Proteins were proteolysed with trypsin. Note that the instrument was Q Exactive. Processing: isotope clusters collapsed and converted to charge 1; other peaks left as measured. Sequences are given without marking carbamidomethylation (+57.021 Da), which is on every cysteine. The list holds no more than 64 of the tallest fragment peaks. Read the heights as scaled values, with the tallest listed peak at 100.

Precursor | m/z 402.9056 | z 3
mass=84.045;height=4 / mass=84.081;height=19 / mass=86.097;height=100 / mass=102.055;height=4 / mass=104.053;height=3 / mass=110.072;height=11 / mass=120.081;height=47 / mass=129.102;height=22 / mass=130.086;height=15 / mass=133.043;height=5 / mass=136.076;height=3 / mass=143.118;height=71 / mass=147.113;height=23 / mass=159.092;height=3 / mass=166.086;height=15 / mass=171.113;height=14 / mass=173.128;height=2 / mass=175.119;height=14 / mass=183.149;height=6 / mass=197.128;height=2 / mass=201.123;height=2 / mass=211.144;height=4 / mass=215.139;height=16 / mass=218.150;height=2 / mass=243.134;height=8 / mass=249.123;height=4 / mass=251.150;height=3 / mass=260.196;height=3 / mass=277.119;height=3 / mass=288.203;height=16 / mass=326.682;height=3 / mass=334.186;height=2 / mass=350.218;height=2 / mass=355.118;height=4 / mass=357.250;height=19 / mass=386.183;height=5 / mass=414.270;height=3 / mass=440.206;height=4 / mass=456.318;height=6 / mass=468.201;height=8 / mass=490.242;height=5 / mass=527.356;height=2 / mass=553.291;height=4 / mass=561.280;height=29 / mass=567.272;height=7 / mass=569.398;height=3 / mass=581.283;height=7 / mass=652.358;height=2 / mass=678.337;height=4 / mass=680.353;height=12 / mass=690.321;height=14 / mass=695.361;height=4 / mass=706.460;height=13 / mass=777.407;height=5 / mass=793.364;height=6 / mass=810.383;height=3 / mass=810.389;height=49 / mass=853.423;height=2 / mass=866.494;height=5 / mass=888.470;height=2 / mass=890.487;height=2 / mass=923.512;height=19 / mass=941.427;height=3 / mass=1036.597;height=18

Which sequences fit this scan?
1) GLLGCHIVPIK, confident

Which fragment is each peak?
84.081  imm K-NH3
86.097  imm L/I
110.072  imm H
129.102  y1-H2O
130.086  y1-NH3
133.043  imm C(cam)
143.118  a2
147.113  y1
171.113  b2
183.149  internal-PI-CO
197.128  internal-VP
211.144  internal-PI
251.150  internal-HI
260.196  y2
350.218  internal-HIV
355.118  internal-GCH
357.250  y3
456.318  y4
468.201  internal-LGCH
569.398  y5
706.460  y6
866.494  y7
923.512  y8
1036.597  y9

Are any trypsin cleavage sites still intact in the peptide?
No missed cleavages.

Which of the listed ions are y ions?
y1, y2, y3, y4, y5, y6, y7, y8 and y9.